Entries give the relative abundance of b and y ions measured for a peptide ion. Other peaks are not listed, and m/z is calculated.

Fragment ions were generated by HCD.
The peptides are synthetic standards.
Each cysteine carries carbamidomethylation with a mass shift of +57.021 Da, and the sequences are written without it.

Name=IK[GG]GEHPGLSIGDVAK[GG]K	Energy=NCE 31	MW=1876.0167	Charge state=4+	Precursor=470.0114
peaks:
147.113		9 y1
230.648		2 y3²⁺
280.182		9 y4²⁺
337.695		6 y5²⁺
340.180		4 b5²⁺
356.229		9 b2
366.206		2 y6²⁺
367.880		2 y10³⁺
388.706		2 b6²⁺
389.251		34 y2
413.251		5 b3
417.217		16 b7²⁺
422.748		1 y7²⁺
460.288		93 y3
473.759		28 b8²⁺
517.275		100 b9²⁺
542.293		3 b4
551.317		2 y10²⁺
559.356		21 y4
573.817		13 b10²⁺
599.843		2 y11²⁺
602.328		25 b11²⁺
659.841		94 b12²⁺
674.383		25 y5
679.352		39 b5
709.375		4 b13²⁺
731.405		17 y6
732.894		4 y13²⁺
744.894		1 b14²⁺
761.405		1 y14²⁺
833.426		3 b7
844.489		1 y7
946.510		5 b8
1033.542		3 b9
1044.605		1 y9
1318.675		1 b12

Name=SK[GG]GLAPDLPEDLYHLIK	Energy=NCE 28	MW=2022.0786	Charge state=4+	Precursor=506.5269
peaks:
147.113		9 y1
260.197		4 y2
286.164		3 b5²⁺
330.177		3 b2
373.281		4 y3
376.541		29 y9³⁺
387.199		3 b3
392.203		4 b7²⁺
393.747		3 y6²⁺
484.929		60 y12³⁺
497.272		1 b9²⁺
500.283		16 b4
508.608		4 y13³⁺
510.340		5 y4
515.782		3 y8²⁺
564.308		100 y9²⁺
565.310		23 y15³⁺
571.320		45 b5
620.850		15 y10²⁺
673.403		9 y5
678.364		7 y11²⁺
726.890		22 y12²⁺
762.409		4 y13²⁺
783.400		34 b7
786.487		5 y6
896.484		7 b8
901.514		9 y7
1030.557		8 y8
1127.609		15 y9
1240.694		2 y10

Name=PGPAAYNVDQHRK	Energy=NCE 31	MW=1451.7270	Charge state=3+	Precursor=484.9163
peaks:
147.113		4 y1
155.081		29 b2
220.640		1 y3²⁺
252.134		4 b3
284.669		6 y4²⁺
303.214		6 y2
323.171		6 b4
342.183		4 y5²⁺
391.717		3 y6²⁺
394.208		13 b5
440.273		8 y3
448.738		6 y7²⁺
530.270		16 y8²⁺
557.272		11 b6
565.789		34 y9²⁺
568.331		21 y4
601.307		35 y10²⁺
649.834		61 y11²⁺
671.315		7 b7
678.344		100 y12²⁺
683.358		30 y5
770.383		1 b8
782.427		10 y6
885.410		3 b9
896.470		13 y7
1059.533		10 y8
1130.570		4 y9
1201.607		3 y10

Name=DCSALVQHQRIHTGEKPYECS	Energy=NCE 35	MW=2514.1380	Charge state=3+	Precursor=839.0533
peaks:
106.050		5 y1
266.081		80 y2
276.065		100 b2
363.097		40 b3
395.123		17 y3
434.134		53 b4
456.206		1 b8²⁺
520.235		2 b9²⁺
547.218		36 b5
558.186		7 y4
598.285		18 b10²⁺
604.256		4 y10²⁺
646.286		10 b6
654.828		4 b11²⁺
655.239		84 y5
723.357		9 b12²⁺
773.881		7 b13²⁺
783.334		16 y6
802.392		4 b14²⁺
802.878		17 y13²⁺
866.913		14 b15²⁺
871.407		27 y14²⁺
911.404		4 b8
930.960		13 b16²⁺
935.437		21 y15²⁺
969.398		8 y8
979.487		4 b17²⁺
984.971		27 y16²⁺
1041.513		24 y17²⁺
1061.018		4 b18²⁺
1070.446		10 y9
1077.031		15 y18²⁺
1120.547		25 y19²⁺
1125.540		7 b19²⁺
1195.564		2 b10
1207.505		4 y10
1308.648		2 b11

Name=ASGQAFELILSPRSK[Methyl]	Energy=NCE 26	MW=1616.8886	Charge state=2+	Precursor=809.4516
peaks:
159.076		2 b2
161.128		2 y1
248.160		3 y2
344.156		17 b4
415.194		22 b5
501.314		61 y4
562.262		16 b6
588.346		100 y5
602.358		6 y10²⁺
637.877		17 y11²⁺
691.305		20 b7
701.430		78 y6
701.906		12 y12²⁺
730.417		51 y13²⁺
773.933		19 y14²⁺
804.389		30 b8
814.515		64 y7
917.473		33 b9
927.599		51 y8
1030.557		19 b10
1056.641		48 y9
1117.589		9 b11
1203.710		53 y10
1274.747		32 y11
1457.775		3 b14

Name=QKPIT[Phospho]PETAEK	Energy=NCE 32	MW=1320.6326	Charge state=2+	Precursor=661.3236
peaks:
147.113		19 y1
257.161		5 b2
276.155		9 y2
347.193		5 y3
448.240		15 y4
533.247		60 y9²⁺
597.294		9 y10²⁺
674.336		100 y6
1065.486		95 y9

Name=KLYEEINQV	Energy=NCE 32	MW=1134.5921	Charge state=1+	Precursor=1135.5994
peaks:
242.186		6 b2
246.145		10 y2
360.188		16 y3
405.250		20 b3
534.292		24 b4
663.335		80 b5
776.419		100 b6
890.462		52 b7
1018.520		41 b8

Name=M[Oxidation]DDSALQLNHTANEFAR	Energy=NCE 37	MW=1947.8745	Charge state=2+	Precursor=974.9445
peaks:
175.119		18 y1
263.070		27 b2
378.097		29 b3
393.224		27 y3
465.129		18 b4
536.166		14 b5
636.310		11 y5
707.347		40 y6
808.395		55 y7
945.454		67 y8
1059.497		100 y9
1172.581		77 y10
1300.639		64 y11
1413.723		30 y12

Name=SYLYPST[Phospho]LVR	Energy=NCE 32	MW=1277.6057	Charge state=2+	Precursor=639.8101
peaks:
175.119		15 y1
251.103		100 b2
274.187		5 y2
364.187		49 b3
376.689		27 y6²⁺
387.271		11 y3
458.220		10 y7²⁺
752.370		81 y6
915.434		28 y7
1028.518		12 y8

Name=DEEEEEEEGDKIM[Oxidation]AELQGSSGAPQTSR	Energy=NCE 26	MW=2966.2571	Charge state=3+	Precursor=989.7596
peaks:
175.119		3 y1
245.077		13 b2
294.659		5 y5²⁺
374.119		15 b3
503.162		8 b4
538.260		3 y11²⁺
588.310		67 y5
594.802		5 y12²⁺
632.205		5 b5
659.347		13 y6
716.369		49 y7
761.247		13 b6
790.301		5 b13²⁺
803.401		36 y8
825.820		10 b14²⁺
890.433		33 y9
946.883		5 b16²⁺
947.454		100 y10
974.973		18 y19²⁺
1039.495		21 y20²⁺
1075.513		44 y11
1104.016		15 y21²⁺
1168.537		13 y22²⁺
1188.597		21 y12
1233.058		15 y23²⁺
1297.580		10 y24²⁺
1317.639		5 y13
1388.676		5 y14
1432.560		15 b12
1579.595		8 b13
1892.759		5 b16

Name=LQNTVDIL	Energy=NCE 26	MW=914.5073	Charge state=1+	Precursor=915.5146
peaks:
242.150		62 b2
356.193		25 b3
457.241		76 b4
556.309		63 b5
671.336		100 b6
784.420		78 b7

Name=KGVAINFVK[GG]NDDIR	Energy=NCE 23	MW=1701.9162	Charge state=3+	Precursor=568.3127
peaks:
175.119		9 y1
186.124		1 b2
285.192		5 b3
288.203		100 y2
292.182		3 b6²⁺
316.654		1 y5²⁺
356.229		7 b4
365.716		16 b7²⁺
403.230		9 y3
415.250		8 b8²⁺
437.723		48 y6²⁺
469.313		19 b5
487.257		23 y7²⁺
518.257		18 y4
536.319		24 b9²⁺
560.791		17 y8²⁺
583.356		45 b6
593.341		8 b10²⁺
617.812		12 y9²⁺
632.300		81 y5
650.854		8 b11²⁺
674.354		4 y10²⁺
708.367		73 b12²⁺
709.873		6 y11²⁺
730.425		70 b7
759.407		5 y12²⁺
764.910		4 b13²⁺
787.918		28 y13²⁺
829.493		40 b8
874.438		77 y6
973.506		9 y7
1071.631		2 b9
1120.575		2 y8
1234.617		2 y9

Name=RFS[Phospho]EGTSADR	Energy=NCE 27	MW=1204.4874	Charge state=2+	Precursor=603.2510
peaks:
175.119		100 y1
304.177		34 b2
361.183		6 y3
448.215		12 y4
549.263		8 y5
600.218		8 b4
606.284		31 y6
735.327		50 y7
758.287		5 b6
902.325		22 y8
1031.383		48 b9

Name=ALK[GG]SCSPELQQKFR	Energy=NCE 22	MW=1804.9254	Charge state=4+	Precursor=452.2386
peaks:
185.128		7 b2
214.137		1 b3²⁺
322.187		1 y2
337.668		3 b5²⁺
349.198		20 y8³⁺
378.208		3 y9³⁺
381.184		4 b6²⁺
410.245		5 y6²⁺
427.266		3 b3
431.552		1 y10³⁺
450.282		1 y3
460.563		2 y11³⁺
474.767		5 y7²⁺
514.298		2 b4
523.293		100 y8²⁺
541.275		37 y12³⁺
566.809		23 y9²⁺
578.970		4 y13³⁺
646.824		3 y10²⁺
674.329		2 b5
690.340		4 y11²⁺
706.399		1 y5
761.361		2 b6
819.484		2 y6